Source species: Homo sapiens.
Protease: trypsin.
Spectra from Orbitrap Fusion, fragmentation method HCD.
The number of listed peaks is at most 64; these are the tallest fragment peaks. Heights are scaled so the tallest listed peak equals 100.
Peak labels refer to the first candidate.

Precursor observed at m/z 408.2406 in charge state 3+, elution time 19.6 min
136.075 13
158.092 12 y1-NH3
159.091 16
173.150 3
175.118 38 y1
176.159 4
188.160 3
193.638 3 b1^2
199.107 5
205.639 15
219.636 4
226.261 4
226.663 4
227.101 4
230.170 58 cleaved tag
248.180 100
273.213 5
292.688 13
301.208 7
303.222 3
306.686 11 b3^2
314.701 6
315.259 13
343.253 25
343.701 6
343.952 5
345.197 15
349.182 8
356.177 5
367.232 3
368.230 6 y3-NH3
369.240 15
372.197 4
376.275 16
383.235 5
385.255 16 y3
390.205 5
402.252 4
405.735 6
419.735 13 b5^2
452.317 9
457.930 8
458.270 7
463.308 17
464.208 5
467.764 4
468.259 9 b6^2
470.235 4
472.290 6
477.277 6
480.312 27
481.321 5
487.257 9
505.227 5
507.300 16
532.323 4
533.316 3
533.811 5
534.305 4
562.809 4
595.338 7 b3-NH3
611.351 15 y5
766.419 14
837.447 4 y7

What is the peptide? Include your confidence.
[+229.1629]-RPEPEPLR
Confidence: 95%

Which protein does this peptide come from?
PHD finger protein 1 (PHF1, O43189), residues 370 to 377.

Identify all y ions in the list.
y1, y3, y5 and y7.